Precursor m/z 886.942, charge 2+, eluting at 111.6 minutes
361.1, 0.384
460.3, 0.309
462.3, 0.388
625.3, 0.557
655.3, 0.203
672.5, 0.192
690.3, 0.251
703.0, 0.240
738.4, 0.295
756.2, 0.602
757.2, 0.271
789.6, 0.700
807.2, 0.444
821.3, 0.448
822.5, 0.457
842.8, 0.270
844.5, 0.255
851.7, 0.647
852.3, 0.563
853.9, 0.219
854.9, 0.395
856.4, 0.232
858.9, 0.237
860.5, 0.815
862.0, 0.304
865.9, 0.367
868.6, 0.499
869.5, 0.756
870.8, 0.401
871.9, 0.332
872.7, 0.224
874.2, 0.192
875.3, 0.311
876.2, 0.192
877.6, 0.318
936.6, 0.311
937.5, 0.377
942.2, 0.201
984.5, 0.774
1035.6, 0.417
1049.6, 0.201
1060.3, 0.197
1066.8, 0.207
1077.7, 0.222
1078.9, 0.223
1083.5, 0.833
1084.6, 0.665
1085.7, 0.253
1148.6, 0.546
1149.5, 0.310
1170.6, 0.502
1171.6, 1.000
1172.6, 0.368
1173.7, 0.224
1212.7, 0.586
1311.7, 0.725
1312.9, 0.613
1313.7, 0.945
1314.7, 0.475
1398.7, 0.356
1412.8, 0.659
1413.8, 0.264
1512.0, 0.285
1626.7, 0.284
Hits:
* (cam)-FGVVTEVVM(ox)IYDAEK	more likely than not, 75%
Measured neutral mass: 1771.869 Da
Assignments: 1313.7 = y11; 1083.5 = y9; 984.5 = y8; 1311.7 = b11; 789.6 = b7; 1084.6 = y9 iso1; 1412.8 = y12; 1212.7 = y10; 625.3 = y5; 1148.6 = b10; 1314.7 = y11 iso1; 1035.6 = b9; 462.3 = y4; 361.1 = b3; 1149.5 = b10 iso1; 460.3 = b4; 738.4 = y6; 1512.0 = y13; 1626.7 = b14; 1413.8 = y12 iso1; 690.3 = b6; 672.5 = b6-H2O

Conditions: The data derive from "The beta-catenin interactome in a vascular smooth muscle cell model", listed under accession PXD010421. The sample was prepared from Rattus norvegicus. The proteins had been digested by trypsin. The peptide ions were fragmented by CID; the mass spectrometer was LTQ Orbitrap Elite. Fragment masses are of low resolution, good to about 0.5 m/z.